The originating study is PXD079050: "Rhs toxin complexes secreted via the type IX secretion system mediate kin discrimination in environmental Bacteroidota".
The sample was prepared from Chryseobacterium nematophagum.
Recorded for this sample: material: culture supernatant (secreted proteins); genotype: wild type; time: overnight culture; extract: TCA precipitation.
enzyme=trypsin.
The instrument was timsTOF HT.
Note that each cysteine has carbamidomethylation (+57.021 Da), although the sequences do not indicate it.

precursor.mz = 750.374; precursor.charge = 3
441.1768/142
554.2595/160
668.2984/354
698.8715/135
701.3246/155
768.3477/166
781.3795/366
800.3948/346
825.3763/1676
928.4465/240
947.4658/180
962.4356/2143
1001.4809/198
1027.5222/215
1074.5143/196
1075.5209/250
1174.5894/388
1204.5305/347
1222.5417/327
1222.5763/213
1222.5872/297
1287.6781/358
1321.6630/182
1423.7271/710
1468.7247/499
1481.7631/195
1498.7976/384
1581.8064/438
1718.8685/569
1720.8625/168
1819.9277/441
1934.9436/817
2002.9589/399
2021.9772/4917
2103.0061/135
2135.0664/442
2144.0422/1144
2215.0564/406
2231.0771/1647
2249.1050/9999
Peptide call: NISDTHLFVFIHGGSFTGGDK, 99%
Mods: none; Matched intensity: 78%; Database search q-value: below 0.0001; Precursor neutral mass: 2248.100 Da; Order not fixed by the main ion series: G14-D20
Fragment annotation: int(SDTH) (441.1768) | b6 (668.2984) | y8 (768.3477) | b7 (781.3795) | y9 (825.3763) | b8 (928.4465) | y10 (962.4356) | b9 (1027.5222) | y11 (1075.5209) | b10 (1174.5894) | y12 (1222.5872) | b11 (1287.6781) | y13 (1321.6630) | y14 (1468.7247) | b13 (1481.7631) | y15 (1581.8064) | y16 (1718.8685) | y17 (1819.9277) | y18 (1934.9436) | y19 (2021.9772) | b20 (2103.0061) | y20 (2135.0664) | parent (2249.1050)